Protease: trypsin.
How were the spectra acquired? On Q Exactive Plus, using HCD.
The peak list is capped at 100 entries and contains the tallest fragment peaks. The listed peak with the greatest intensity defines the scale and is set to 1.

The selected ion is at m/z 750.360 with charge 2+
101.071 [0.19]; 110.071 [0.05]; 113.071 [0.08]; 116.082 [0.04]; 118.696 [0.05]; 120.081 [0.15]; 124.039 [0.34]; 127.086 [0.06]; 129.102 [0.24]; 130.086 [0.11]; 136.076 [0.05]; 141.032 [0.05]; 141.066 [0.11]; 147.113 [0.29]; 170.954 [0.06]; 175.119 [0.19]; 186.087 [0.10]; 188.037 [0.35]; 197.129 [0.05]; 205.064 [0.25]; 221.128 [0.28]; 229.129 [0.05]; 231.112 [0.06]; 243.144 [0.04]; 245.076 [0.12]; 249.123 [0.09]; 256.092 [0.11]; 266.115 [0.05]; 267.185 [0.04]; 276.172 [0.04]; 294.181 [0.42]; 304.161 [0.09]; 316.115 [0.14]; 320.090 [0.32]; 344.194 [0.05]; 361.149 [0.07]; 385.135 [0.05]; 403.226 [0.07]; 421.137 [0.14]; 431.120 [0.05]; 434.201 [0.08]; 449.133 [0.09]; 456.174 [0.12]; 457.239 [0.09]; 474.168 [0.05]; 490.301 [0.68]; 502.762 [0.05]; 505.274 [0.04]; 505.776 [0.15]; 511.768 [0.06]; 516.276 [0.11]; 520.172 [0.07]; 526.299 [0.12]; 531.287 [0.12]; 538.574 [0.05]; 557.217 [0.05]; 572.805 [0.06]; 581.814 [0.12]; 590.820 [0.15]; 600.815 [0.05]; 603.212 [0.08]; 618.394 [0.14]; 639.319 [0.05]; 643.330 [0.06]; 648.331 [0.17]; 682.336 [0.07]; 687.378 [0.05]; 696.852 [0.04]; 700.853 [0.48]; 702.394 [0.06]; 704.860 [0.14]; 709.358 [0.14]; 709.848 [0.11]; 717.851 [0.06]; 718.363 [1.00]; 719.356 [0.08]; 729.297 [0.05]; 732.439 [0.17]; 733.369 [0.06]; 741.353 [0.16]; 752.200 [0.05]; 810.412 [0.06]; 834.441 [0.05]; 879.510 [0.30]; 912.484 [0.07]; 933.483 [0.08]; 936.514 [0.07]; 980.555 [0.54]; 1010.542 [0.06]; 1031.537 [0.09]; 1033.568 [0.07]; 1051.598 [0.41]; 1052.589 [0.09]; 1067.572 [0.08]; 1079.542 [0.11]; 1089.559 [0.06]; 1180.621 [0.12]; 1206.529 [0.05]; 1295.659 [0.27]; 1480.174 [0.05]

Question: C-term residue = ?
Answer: K, lysine.

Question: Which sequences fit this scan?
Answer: GM(ox)DEATFNKPVFK (good)

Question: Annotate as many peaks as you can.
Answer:
Imm-F 120.08
y1-H2O 129.10
y1-NH3 130.09
b2-CH4SO 141.07
y1 147.11
int. PV 197.13
b2 205.06
int. TF-CO 221.13
int. TF-H2O 231.11
int. NK 243.14
int. DE 245.08
int. TF 249.12
b3-CH4SO 256.09
y2-H2O 276.17
y2 294.18
int. DEA 316.12
b3 320.09
int. PVF 344.19
b4-CH4SO 385.14
a4 421.14
b4-H2O 431.12
int. ATFN 434.20
b4 449.13
b5-CH4SO 456.17
y4 490.30
b5 520.17
y9^2+ 526.30
b6-CH4SO 557.22
y10-H2O^2+ 581.81
y10^2+ 590.82
b6-H2O 603.21
y5 618.39
y11^2+ 648.33
precursor-CH4SO^2+ 718.36
y6 732.44
precursor-H2O^2+ 741.35
y7 879.51
y8 980.56
y9 1051.60
y11 1295.66

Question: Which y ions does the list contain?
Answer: y1, y2, y4, y5, y6, y7, y8, y9, y10 and y11.